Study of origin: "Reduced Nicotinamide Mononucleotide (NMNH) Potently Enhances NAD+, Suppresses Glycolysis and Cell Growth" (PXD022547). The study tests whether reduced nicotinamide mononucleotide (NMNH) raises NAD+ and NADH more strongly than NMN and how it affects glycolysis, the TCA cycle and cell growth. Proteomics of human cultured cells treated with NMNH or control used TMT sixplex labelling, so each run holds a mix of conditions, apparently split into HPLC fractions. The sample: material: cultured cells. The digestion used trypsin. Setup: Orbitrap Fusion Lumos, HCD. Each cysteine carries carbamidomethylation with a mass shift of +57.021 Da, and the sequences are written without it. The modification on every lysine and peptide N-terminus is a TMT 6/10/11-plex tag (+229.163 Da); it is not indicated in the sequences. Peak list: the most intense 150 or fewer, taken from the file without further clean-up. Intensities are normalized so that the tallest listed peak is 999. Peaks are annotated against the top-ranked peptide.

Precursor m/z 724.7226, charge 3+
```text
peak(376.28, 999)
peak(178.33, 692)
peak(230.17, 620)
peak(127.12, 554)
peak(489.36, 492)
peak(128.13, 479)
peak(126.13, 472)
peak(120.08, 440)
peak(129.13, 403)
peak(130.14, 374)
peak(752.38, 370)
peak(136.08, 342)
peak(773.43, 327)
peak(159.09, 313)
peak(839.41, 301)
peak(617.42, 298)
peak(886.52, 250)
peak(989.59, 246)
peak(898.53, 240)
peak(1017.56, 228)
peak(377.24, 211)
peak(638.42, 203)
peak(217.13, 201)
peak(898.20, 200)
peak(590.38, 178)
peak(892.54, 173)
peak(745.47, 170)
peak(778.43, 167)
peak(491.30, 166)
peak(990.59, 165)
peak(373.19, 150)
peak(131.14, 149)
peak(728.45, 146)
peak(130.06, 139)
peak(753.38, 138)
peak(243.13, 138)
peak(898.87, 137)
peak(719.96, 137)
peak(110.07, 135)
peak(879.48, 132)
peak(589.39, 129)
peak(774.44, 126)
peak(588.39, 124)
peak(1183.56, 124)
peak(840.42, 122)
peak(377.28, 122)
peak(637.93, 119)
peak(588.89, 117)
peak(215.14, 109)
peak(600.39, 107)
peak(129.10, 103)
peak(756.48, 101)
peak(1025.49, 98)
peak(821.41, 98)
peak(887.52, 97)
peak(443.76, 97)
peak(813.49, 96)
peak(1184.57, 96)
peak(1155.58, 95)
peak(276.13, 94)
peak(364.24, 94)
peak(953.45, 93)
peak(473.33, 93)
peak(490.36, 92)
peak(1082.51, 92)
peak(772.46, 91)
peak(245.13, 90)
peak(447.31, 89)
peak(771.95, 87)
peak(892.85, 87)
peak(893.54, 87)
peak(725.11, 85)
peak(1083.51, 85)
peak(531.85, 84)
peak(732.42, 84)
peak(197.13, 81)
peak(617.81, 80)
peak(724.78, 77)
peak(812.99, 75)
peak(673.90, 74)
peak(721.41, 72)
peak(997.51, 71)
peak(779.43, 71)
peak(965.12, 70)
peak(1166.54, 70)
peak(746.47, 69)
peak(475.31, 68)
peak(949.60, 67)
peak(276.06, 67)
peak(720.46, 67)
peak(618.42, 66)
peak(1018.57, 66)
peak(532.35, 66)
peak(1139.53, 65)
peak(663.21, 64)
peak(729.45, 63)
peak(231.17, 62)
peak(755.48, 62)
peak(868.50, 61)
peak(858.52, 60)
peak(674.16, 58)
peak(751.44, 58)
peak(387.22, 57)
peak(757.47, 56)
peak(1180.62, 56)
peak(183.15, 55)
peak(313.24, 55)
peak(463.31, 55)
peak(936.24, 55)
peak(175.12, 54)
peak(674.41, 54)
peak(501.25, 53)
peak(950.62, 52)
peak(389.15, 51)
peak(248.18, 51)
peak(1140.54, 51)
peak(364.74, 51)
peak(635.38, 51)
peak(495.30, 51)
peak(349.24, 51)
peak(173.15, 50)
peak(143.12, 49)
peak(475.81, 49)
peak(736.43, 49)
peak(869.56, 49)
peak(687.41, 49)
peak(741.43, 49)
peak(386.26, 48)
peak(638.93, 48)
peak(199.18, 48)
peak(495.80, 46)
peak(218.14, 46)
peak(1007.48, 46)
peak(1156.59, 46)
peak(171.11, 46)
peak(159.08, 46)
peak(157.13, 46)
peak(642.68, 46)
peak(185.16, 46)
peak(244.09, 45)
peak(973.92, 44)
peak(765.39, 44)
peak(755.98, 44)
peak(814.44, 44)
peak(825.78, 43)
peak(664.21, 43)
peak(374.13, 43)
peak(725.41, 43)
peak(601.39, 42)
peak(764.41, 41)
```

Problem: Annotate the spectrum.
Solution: y1+ +K (376.28) | y2+ +L (489.36) | y3+ +Q (617.42) | y4+ +Q (745.47) | y5+ +F (892.54) | y6+ +P (989.59) | y6++ (495.30) | b1+ +F (377.24) | b4+ +PYD (752.38) | b5+ +S (839.41) | b6+ +W (1025.49) | b7+ +G (1082.51) | b8+ +T (1183.56) | y3-NH3+ (600.39) | y4-NH3+ (728.45) | b5-H2O+ (821.41) | b6-H2O+ (1007.48) | a1+ (349.24) | internal-PFQ (373.19) | internal-DSW (389.15) | internal-PFQQ (501.25) | imm(F) (120.08) | imm(Y) (136.08) | imm(W) (159.09) | tag ion (230.17) | reporter (126.13) | reporter (127.12) | reporter (128.13) | reporter (129.13) | reporter (130.14) | reporter (131.14) | tag ion isotope (231.17) | y1+ isotope (377.28) | y2+ isotope (490.36) | y6++ isotope (495.80) | y3+ isotope (618.42) | y4-NH3+ isotope (729.45) | y4+ isotope (746.47) | b4+ isotope (753.38) | b5+ isotope (840.42) | y5+ isotope (893.54) | y6+ isotope (990.59) | b7+ isotope (1083.51) | b8+ isotope (1184.57)

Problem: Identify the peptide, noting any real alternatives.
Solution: FPYDSWGTPFQQLK - secure, 99%

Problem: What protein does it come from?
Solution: Dual specificity mitogen-activated protein kinase kinase 6 (MAP2K6, P52564), residues 255 to 268.